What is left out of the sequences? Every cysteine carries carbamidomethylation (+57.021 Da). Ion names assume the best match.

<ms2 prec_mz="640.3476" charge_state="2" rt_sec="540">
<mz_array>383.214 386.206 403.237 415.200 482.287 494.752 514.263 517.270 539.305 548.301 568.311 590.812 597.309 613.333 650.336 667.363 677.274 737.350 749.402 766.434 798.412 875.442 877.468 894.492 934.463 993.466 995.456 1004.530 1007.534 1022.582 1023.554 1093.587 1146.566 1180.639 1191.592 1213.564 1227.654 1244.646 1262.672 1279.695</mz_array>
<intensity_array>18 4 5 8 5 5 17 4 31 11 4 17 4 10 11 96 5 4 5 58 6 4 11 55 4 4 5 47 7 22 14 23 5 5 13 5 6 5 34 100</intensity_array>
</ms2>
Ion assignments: 383.214 y3, 482.287 y4, 539.305 y5, 667.363 y6, 766.434 y7, 894.492 y8, 1093.587 y10, 590.812 y11^2, 386.206 b4, 514.263 b5, 613.333 b6, 798.412 b8, 650.336 y6-17, 749.402 y7-17, 877.468 y8-17, 1279.695 precursor
Assignment: VSAQQVQGVHAR [secure, 99%]
Modifications: none; Formula: C53H90N20O17; Error: +1.1 ppm; Matched intensity: 67%; Organism: Homo sapiens; Measured neutral mass: 1278.681 Da

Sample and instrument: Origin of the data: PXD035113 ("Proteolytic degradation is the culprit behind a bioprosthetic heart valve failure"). The sample under study is from Homo sapiens. Digestion was done with trypsin. Instrument for these spectra: maXis.